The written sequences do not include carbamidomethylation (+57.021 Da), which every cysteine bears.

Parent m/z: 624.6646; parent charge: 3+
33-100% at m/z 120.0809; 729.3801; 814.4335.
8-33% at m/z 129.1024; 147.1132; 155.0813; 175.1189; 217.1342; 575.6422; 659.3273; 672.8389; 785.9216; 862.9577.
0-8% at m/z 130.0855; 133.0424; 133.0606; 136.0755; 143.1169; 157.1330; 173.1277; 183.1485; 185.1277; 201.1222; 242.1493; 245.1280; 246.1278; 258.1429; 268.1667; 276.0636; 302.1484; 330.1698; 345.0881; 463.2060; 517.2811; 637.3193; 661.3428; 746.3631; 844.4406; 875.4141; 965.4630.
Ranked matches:
- FPGILARLEESPVCQR (prob. 99%)
Modified residues: only the fixed ones
Chemical formula: C82H134N24O24S
Error: -0.2 ppm
Share of listed intensity explained: 75%
Bonds covered: 10 of 15
Precursor neutral mass: 1870.972 Da
Assignments:
  120.0809 imm(F)
  133.0424 imm(C(cam))
  155.0813 int(PG)
  157.1330 int(LA-CO)
  175.1189 y_1
  185.1277 int(LA)
  217.1342 a_2
  245.1280 b_2
  268.1667 int(PGI)
  302.1484 b_3
  330.1698 y_5^2
  463.2060 y_3
  575.6422 y_15^3
  637.3193 y_10^2
  659.3273 y_5
  672.8389 y_11^2
  729.3801 y_12^2
  746.3631 y_6
  785.9216 y_13^2
  814.4335 y_14^2
  862.9577 y_15^2

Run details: Sample details: run type: standard. Fragmentation by HCD. Source: synthetic peptides.